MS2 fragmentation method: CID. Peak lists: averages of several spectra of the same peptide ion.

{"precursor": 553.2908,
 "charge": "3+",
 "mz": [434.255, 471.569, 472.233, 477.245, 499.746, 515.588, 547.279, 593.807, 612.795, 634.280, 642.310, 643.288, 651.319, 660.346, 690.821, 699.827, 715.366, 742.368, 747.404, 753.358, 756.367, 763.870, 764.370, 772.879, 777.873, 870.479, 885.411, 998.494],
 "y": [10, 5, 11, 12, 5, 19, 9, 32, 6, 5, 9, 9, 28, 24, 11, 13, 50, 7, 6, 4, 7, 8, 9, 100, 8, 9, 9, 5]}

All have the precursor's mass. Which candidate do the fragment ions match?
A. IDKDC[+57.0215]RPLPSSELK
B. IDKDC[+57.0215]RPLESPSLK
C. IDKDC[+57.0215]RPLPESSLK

(C)
Matched b and y ions per candidate: 12 for A, 12 for B and 14 for C.

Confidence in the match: 99%
Ions assigned: 772.879 is y13++; 715.366 is y12++; 593.807 is y10++; 651.319 is y11++; 660.346 is y6+; 515.588 is y13+++; 699.827 is b12++; 477.245 is y12+++; 472.233 is b4+; 690.821 is b12-H2O++; 434.255 is y4+; 885.411 is b7+; 642.310 is y11-H2O++; 870.479 is y8+; 764.370 is y13-NH3++; 547.279 is precursor-H2O+++; 763.870 is y13-H2O++; 756.367 is b13++; 612.795 is b10++; 998.494 is b8+; 499.746 is b8++